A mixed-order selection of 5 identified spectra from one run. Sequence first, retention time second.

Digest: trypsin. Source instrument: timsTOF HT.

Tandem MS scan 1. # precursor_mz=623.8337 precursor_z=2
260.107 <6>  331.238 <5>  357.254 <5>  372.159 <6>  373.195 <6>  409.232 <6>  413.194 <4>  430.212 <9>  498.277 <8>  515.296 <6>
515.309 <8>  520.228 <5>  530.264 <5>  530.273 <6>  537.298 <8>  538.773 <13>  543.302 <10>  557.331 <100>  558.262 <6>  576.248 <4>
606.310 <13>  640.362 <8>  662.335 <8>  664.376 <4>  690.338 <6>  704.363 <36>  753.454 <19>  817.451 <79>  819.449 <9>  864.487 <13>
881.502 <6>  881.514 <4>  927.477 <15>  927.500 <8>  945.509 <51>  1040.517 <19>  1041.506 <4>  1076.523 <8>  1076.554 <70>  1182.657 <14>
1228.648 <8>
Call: GLMQLM(+15.99)PEIAK, high, 99%
Peaks accounted for: 260.107 internal-MQ; 331.238 y3; 409.232 y7^2; 430.212 b4; 520.228 internal-MQLM(+15.99); 530.264 y9-NH3^2; 538.773 y9^2; 543.302 b5; 557.331 y5; 662.335 a6; 690.338 b6; 704.363 y6; 753.454 y7-CH4SO; 817.451 y7; 881.514 y8-CH4SO; 927.500 y8-H2O; 945.509 y8; 1076.554 y9
Eluted at 66.3 min

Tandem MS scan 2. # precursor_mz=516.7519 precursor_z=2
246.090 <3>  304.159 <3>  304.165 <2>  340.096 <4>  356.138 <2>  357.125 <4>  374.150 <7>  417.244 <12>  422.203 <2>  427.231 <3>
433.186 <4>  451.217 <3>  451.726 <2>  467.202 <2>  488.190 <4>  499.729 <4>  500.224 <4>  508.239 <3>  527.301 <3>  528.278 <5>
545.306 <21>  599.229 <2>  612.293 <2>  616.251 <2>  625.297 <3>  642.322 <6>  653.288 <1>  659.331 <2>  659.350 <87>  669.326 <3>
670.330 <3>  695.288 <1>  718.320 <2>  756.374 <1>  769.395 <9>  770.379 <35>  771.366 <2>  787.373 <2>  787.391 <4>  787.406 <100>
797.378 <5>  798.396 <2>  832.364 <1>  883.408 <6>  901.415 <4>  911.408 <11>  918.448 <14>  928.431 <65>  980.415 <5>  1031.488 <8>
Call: NMQNQLER, high, 99%
Peaks accounted for: 246.090 b2; 304.159 y2; 356.138 b3-H2O; 357.125 b3-NH3; 374.150 b3; 417.244 y3; 451.217 y7-NH3^2; 488.190 b4; 508.239 parent-NH3^2; 527.301 y4-H2O; 528.278 y4-NH3; 545.306 y4; 599.229 b5-NH3; 616.251 b5; 642.322 y5-NH3; 659.350 y5; 769.395 y6-H2O; 770.379 y6-NH3; 787.406 y6; 901.415 y7-NH3; 918.448 y7
Eluted at 29.5 min

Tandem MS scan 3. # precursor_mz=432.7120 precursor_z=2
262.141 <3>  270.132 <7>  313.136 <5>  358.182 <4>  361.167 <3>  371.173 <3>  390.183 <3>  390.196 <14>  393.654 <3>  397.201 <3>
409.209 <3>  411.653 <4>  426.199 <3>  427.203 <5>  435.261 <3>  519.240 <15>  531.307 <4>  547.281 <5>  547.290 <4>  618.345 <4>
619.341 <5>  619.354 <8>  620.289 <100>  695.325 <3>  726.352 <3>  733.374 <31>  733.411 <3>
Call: MITEAGDK, high, 99%
Peaks accounted for: 262.141 y2; 358.182 y7-H2O^2; 390.196 y4; 519.240 y5; 620.289 y6; 733.374 y7
Eluted at 25.4 min

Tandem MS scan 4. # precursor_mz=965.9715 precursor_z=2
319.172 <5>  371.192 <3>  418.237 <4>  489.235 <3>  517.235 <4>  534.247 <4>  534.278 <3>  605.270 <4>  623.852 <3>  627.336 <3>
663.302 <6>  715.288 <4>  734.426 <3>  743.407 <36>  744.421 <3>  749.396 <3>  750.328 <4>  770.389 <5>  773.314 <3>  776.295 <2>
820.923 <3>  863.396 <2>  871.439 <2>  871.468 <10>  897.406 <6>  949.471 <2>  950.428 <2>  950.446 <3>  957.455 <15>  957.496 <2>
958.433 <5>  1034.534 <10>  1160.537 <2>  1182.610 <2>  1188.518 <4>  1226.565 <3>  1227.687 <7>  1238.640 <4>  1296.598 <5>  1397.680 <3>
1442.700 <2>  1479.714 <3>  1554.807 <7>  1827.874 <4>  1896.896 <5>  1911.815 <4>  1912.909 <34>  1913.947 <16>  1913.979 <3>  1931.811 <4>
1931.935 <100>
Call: QELYSEFYQPLDVGSR, high, 99%
Peaks accounted for: 319.172 y3; 371.192 b3; 418.237 y4; 517.235 b4-NH3; 534.247 b4; 743.407 y7; 750.328 b6; 871.468 y8; 897.406 b7; 957.455 parent-NH3^2; 1034.534 y9; 1188.518 b9; 1397.680 y12
Eluted at 75.4 min

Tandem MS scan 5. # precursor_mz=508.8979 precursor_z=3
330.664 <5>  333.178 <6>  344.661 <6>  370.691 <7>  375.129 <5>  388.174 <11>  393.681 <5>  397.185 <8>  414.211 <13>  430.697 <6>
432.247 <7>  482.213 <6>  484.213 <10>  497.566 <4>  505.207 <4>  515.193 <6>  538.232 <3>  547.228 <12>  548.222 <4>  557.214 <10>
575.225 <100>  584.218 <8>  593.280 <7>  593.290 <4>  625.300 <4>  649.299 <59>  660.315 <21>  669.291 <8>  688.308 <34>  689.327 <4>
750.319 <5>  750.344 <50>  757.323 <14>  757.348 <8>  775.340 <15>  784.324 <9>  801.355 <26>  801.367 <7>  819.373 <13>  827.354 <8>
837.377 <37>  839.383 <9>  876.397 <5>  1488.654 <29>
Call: EREC(+57.02)LSTGC(+57.02)VDAK, high, 99%
Peaks accounted for: 333.178 y3; 344.661 b5^2; 388.174 b6^2; 397.185 b3-H2O; 432.247 y4; 547.228 b9^2; 557.214 b4-H2O; 575.225 b4; 649.299 y6; 660.315 a5; 688.308 b5; 689.327 y12-H2O^2; 750.344 y7; 757.323 b6-H2O; 775.340 b6; 819.373 y8-H2O; 837.377 y8; 876.397 b7
Eluted at 31.6 min